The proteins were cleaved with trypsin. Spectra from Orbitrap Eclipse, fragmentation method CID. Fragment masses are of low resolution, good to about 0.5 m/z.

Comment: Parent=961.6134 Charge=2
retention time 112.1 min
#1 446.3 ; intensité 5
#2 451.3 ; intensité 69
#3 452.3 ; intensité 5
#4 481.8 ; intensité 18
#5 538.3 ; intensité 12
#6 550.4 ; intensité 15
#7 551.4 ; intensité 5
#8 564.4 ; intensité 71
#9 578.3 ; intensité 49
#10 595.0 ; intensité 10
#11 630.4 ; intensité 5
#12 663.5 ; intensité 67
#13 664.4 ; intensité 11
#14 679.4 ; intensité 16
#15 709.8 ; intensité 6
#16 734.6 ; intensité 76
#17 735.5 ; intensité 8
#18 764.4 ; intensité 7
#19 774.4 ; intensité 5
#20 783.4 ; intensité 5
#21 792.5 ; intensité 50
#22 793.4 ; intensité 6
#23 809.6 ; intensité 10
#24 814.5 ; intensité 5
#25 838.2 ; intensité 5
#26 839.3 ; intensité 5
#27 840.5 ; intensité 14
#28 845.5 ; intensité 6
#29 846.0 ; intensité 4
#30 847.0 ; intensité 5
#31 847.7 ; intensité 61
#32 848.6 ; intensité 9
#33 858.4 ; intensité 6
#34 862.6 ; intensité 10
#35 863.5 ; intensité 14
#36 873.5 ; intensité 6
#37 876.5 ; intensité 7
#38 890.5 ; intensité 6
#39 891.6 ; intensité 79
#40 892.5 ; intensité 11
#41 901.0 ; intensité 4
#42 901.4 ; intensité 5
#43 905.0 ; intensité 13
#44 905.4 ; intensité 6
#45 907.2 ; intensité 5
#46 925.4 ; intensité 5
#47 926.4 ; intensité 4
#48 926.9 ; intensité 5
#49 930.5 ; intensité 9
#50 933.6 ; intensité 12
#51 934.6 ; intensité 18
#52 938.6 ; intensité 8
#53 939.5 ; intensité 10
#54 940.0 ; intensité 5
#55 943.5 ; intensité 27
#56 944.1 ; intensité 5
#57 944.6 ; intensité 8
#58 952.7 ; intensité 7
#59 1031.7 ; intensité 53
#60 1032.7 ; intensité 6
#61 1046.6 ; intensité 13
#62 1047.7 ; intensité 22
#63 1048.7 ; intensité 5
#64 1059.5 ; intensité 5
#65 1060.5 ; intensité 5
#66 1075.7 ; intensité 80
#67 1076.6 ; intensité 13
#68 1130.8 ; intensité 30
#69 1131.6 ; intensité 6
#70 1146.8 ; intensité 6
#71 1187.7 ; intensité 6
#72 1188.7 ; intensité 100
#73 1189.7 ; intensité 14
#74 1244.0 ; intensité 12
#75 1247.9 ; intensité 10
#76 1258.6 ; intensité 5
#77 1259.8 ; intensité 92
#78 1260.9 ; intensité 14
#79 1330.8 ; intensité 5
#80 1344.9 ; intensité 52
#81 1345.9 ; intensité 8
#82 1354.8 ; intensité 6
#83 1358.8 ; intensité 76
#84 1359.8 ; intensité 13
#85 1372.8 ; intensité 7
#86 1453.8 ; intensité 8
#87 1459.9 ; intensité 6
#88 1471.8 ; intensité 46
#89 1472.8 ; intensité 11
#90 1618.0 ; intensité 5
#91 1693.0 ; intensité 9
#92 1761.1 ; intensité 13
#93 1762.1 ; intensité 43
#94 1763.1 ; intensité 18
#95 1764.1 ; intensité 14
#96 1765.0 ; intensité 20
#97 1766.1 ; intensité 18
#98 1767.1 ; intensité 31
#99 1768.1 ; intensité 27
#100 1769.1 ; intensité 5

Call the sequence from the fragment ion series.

The precursor is at m/z 961.6134, its charge is 2+, and its neutral mass is 1921.212 Da.

We read the y series from the C-terminus, starting from water plus a proton (19.018):
y1 451.3: +432.3 = K(+304.21)
y2 564.4: +113.1 = L/I
y3 663.5: +99.1 = V
y4 734.6: +71.1 = A
y5 847.7: +113.1 = L/I
y7 1031.7: +184.0 = a gap that fits A + L/I, or P + S (order open)
y8 1130.8: +99.1 = V
y9 1244.0: +113.2 = L/I
y10 1344.9: +100.9 = T
y11 1459.9: +115.0 = D
What remains between the final y ion and the whole peptide (MH+)? 462.3 = a gap that fits A + S, or G + T, after taking off the terminal +304.21 (order open)

The b ions, taken from the N-terminus, build up from a proton (1.007):
b? 578.3: +577.3 = a gap that fits C(+57.02) + L/I, or S + W, after taking off the terminal +304.21 (order open)
b? 679.4: +101.1 = T
b? 792.5: +113.1 = L/I
b? 891.6: +99.1 = V
b? 1075.7: +184.1 = a gap that fits A + L/I, or P + S (order open)
b? 1188.7: +113.0 = L/I
b? 1259.8: +71.1 = A
b? 1358.8: +99.0 = V
b? 1471.8: +113.0 = L/I
Gap from the last b ion to MH+ - H2O: 432.4 = K(+304.21)

That gives <462.3>DTLV<184.1>LAVLK[+304.2071]; these steps do not settle the rest. Each L may be isoleucine.

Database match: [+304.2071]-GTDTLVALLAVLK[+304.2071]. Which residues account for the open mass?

462.3: [+304.2071]-GT, 462.276 by calculation
184.1: AL, 184.121 by calculation
Calculated mass 1921.211 Da; observed 1921.212 Da.

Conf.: near certain
What each peak is: y1 451.3; y1 iso1 452.3; a3 550.4; y2 564.4; b3 578.3; y3 663.5; y3 iso1 664.4; b4 679.4; y4 734.6; y4 iso1 735.5; a5 764.4; b5-H2O 774.4; b5 792.5; b5 iso1 793.4; y5 847.7; y5 iso1 848.6; a6 863.5; b6-H2O 873.5; b6 891.6; b6 iso1 892.5; a7 934.6; precursor-H2O++ 952.7; y7 1031.7; y7 iso1 1032.7; a8 1047.7; b8 1075.7; b8 iso1 1076.6; y8 1130.8; b9 1188.7; b9 iso1 1189.7; y9 1244.0; b10 1259.8; b10 iso1 1260.9; a11 1330.8; y10 1344.9; y10 iso1 1345.9; b11 1358.8; b11 iso1 1359.8; b12-H2O 1453.8; y11 1459.9; b12 1471.8; b12 iso1 1472.8